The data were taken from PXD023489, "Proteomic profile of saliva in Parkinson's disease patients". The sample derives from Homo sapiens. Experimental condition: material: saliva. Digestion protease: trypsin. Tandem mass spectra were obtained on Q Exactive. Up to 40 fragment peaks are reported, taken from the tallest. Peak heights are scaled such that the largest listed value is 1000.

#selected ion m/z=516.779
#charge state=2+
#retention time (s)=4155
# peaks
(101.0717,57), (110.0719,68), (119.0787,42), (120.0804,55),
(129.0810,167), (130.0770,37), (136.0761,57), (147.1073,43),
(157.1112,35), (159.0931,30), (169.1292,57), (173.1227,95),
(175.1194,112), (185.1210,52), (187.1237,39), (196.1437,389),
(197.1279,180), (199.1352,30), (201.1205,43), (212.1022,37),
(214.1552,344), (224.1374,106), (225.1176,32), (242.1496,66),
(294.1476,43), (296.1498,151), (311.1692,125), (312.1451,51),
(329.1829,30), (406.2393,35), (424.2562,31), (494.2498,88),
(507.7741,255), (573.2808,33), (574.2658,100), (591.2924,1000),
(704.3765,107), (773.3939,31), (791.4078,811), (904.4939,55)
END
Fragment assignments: 175.1194: y1, 591.2924: y5, 296.1498: y5^2, 704.3765: y6, 791.4078: y7, 904.4939: y8, 242.1496: b2, 329.1829: b3, 573.2808: y5-18, 574.2658: y5-17, 773.3939: y7-18, 224.1374: b2-18, 311.1692: b3-18, 424.2562: b4-18, 101.0717: a1, 214.1552: a2, 507.7741: parent-18^2
Sequences that fit: {"QISLPSTMR": "99%"}
Modified residues: none
Theoretical neutral mass: 1031.5434 Da
Share of listed intensity explained: 67%
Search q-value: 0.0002
From protein: Carbonic anhydrase 6 (CA6, P23280)
Organism: Homo sapiens
Termini: one end was not made by the enzyme
Residues whose order the peaks leave open: P5-M8